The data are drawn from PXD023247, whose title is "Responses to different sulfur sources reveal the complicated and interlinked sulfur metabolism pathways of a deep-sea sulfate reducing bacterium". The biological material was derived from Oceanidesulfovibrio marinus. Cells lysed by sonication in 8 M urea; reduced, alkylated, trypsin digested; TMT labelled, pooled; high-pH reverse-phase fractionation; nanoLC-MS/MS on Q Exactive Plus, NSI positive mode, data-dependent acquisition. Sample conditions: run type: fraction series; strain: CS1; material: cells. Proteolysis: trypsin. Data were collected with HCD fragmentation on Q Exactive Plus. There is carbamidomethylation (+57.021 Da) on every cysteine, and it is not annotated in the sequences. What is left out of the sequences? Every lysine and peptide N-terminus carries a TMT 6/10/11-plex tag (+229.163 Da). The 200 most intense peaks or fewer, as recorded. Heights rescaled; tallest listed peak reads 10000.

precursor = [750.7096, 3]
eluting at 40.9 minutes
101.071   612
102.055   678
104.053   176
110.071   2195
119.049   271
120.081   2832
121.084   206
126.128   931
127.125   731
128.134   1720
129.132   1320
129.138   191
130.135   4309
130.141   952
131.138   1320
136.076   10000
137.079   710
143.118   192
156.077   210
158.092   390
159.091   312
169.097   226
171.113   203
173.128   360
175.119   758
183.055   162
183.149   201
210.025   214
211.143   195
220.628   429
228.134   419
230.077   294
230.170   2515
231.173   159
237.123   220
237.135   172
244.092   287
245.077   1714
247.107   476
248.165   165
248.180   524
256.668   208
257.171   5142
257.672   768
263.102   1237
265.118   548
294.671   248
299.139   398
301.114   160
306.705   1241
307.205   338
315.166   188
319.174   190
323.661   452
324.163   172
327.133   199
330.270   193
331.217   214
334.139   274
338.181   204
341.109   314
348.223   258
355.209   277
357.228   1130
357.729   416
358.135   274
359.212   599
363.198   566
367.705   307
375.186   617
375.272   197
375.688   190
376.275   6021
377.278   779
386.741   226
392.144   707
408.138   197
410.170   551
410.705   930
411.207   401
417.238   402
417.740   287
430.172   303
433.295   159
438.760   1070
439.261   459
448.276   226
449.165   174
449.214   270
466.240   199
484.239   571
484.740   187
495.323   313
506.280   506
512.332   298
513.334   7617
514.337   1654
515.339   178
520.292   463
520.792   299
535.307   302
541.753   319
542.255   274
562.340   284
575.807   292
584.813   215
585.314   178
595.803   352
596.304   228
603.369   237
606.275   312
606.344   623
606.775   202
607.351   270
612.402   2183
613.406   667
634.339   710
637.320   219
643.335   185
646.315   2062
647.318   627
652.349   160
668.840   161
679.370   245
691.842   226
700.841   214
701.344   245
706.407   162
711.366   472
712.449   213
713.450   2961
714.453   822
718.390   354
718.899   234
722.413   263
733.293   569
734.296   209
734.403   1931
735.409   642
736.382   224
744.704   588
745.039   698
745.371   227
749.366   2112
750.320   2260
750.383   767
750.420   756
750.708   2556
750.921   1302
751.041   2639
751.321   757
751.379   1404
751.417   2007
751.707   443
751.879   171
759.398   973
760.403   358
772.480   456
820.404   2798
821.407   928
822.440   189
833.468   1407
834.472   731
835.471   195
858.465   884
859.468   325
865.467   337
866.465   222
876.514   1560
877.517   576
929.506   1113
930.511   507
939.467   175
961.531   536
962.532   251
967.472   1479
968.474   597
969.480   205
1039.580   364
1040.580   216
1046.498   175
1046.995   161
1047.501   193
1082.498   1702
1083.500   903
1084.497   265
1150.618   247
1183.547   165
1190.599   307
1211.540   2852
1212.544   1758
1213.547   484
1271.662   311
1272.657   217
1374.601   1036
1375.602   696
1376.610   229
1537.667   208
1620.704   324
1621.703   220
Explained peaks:
376.275	y1+ +K
513.334	y2+ +H
257.171	y2++
612.402	y3+ +V
306.705	y3++
713.450	y4+ +T
357.228	y4++
876.514	y5+ +Y
438.760	y5++
1039.580	y6+ +Y
520.292	y6++
584.813	y7++ +E
359.212	b1+ +E
506.280	b2+ +F
634.339	b3+ +Q
820.404	b5+ +DA
967.472	b6+ +F
1082.498	b7+ +D
1211.540	b8+ +E
1374.601	b9+ +Y
1537.667	b10+ +Y
495.323	y2-H2O+
348.223	y4-H2O++
1150.618	y7-H2O+
575.807	y7-H2O++
1620.704	b11-H2O+
331.217	a1+
606.344	a3+
1183.547	a8+
744.704	precursor-H2O+++
750.708	precursor+++
237.123	internal YT-CO
237.135	internal VH
244.092	internal QD
245.077	internal DE
247.107	internal YT-H2O
263.102	internal FD
265.118	internal YT
299.139	internal YY-CO
327.133	internal YY
334.139	internal DAF
338.181	internal TVH
392.144	internal FDE
408.138	internal DEY
449.165	internal DAFD
101.071	imm(Q)
102.055	imm(E)
110.071	imm(H)
120.081	imm(F)
136.076	imm(Y)
230.170	cleaved tag
126.128	reporter
127.125	reporter
128.134	reporter
129.132	reporter
129.138	reporter
130.135	reporter
130.141	reporter
131.138	reporter
121.084	imm(F) iso1
137.079	imm(Y) iso1
231.173	cleaved tag iso1
257.672	y2++ iso1
307.205	y3++ iso1
357.729	y4++ iso1
377.278	y1+ iso1
439.261	y5++ iso1
514.337	y2+ iso1
515.339	y2+ iso2
520.792	y6++ iso1
585.314	y7++ iso1
607.351	a3+ iso1
613.406	y3+ iso1
714.453	y4+ iso1
745.039	precursor-H2O+++ iso1
745.371	precursor-H2O+++ iso2
751.041	precursor+++ iso1
751.379	precursor+++ iso2
751.707	precursor+++ iso3
821.407	b5+ iso1
877.517	y5+ iso1
968.474	b6+ iso1
969.480	b6+ iso2
1040.580	y6+ iso1
1083.500	b7+ iso1
1084.497	b7+ iso2
1212.544	b8+ iso1
1213.547	b8+ iso2
1375.602	b9+ iso1
1376.610	b9+ iso2
1621.703	b11-H2O+ iso1
Peptide matches: {"EFQDAFDEYYTVHK": "99%"}
Mods: only the fixed ones
Monoisotopic mass: 2249.1046 Da
Precursor error: +1.0 ppm
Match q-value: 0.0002
Order not shown by the fragments: D4-A5